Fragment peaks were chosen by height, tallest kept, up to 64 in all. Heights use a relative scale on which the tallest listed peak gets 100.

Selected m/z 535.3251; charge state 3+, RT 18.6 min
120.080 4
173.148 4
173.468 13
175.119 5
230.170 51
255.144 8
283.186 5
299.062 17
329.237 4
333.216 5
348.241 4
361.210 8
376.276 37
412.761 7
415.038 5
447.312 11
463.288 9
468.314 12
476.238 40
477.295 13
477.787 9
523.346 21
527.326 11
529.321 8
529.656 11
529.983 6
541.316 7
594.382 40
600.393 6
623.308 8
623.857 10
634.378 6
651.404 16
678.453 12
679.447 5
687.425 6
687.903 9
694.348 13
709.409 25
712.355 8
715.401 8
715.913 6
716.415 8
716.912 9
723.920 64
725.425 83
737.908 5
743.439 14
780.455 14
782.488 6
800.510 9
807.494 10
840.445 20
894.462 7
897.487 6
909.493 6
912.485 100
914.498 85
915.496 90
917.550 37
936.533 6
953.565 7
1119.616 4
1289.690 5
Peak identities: y1 = 376.276, y2 = 523.346, y3 = 651.404, y4 = 780.455, y5 = 909.493, y7 = 1119.616, b1 = 329.237, b4^2+ = 348.241, b5^2+ = 412.761, b6 = 953.565, b7^2+ = 541.316, y3-NH3 = 634.378, b2-NH3 = 468.314, b3-NH3^2+ = 283.186, b4-NH3 = 678.453, b5-NH3 = 807.494, b6-NH3 = 936.533, precursor-H2O^3+ = 529.321, precursor-NH3^3+ = 529.656, imm F = 120.080, cleaved tag = 230.170
Suggested sequence: [TMT6plex]-VRPLEEQFK[TMT6plex]
Confidence: almost certain, 99%
Elemental formula: C68[13C]8H124N16[15N]2O19
Monoisotopic mass: 1602.9499 Da
Backbone bonds with an ion: 7 of 8
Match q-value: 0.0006
Source protein: Uncharacterized protein (CHLRE_06g260950v5, A0A2K3DMQ6)
Protein's organism: Chlamydomonas reinhardtii
Neutral mass: 1602.953 Da

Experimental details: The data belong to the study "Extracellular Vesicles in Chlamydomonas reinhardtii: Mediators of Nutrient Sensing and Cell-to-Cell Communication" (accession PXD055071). Derived from Chlamydomonas reinhardtii. Sample conditions: material: extracellular vesicles from culture medium. Digestion enzyme: trypsin. Acquisition: HCD on Orbitrap Fusion.